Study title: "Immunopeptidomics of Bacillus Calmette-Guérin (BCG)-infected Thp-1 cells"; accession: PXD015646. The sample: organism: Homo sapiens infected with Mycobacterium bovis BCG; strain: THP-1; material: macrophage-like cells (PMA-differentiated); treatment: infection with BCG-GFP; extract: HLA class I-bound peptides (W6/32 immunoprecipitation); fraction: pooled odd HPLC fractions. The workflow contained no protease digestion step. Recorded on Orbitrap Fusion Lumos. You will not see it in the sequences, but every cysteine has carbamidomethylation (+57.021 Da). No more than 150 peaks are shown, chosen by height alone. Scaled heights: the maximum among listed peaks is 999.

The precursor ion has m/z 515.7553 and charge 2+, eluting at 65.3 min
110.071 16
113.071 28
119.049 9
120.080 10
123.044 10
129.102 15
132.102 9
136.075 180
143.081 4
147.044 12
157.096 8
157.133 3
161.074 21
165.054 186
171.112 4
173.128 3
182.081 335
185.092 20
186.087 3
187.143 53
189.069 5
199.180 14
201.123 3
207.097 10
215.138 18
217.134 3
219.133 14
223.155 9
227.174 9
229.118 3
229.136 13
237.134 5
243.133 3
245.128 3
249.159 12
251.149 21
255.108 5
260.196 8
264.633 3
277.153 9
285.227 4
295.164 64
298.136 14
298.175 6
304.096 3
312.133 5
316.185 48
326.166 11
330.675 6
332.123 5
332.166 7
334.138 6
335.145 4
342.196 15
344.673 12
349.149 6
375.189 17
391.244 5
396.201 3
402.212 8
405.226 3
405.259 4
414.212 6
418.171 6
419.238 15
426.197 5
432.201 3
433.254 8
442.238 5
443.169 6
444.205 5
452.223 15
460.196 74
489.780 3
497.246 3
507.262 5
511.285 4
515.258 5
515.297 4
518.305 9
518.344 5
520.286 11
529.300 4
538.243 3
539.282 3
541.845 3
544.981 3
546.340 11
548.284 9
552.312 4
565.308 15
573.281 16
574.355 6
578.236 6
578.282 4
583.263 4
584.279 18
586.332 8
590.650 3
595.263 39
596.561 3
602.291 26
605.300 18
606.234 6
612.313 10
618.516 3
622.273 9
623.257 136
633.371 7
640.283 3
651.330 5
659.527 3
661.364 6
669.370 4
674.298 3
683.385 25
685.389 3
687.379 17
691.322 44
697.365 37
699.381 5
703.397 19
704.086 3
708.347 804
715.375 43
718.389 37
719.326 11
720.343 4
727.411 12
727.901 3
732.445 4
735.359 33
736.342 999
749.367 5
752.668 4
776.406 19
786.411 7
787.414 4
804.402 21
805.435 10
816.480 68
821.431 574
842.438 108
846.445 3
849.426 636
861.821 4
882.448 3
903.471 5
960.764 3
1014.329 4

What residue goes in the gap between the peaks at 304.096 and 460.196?
With a residue mass of 156.101, arginine (R) matches the gap of 156.100.

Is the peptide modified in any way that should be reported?
No reportable modification.

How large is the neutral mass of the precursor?
1029.496 Da, found by subtracting 1.00728 from the m/z and multiplying the difference by 2.

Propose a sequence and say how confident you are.
GMDRYLIY
Match confidence: 99%
Other contenders: nothing close

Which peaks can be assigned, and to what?
182.08 -> y1, 295.16 -> y2, 727.41 -> y5, 842.44 -> y6, 189.07 -> b2, 304.10 -> b3, 460.20 -> b4, 623.26 -> b5, 312.13 -> b5^2, 736.34 -> b6, 849.43 -> b7, 277.15 -> y2-H2O, 443.17 -> b4-NH3, 606.23 -> b5-NH3, 161.07 -> a2, 432.20 -> a4, 595.26 -> a5, 708.35 -> a6, 821.43 -> a7, 199.18 -> int LI-CO, 227.17 -> int LI, 433.25 -> int RYL, 546.34 -> int RYLI, 548.28 -> int DRYL, 136.08 -> immonium Y

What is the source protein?
Integrin beta-2 (ITGB2, P05107, Homo sapiens), residues 681 to 688.

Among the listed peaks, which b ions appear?
b2, b3, b4, b5, b6 and b7.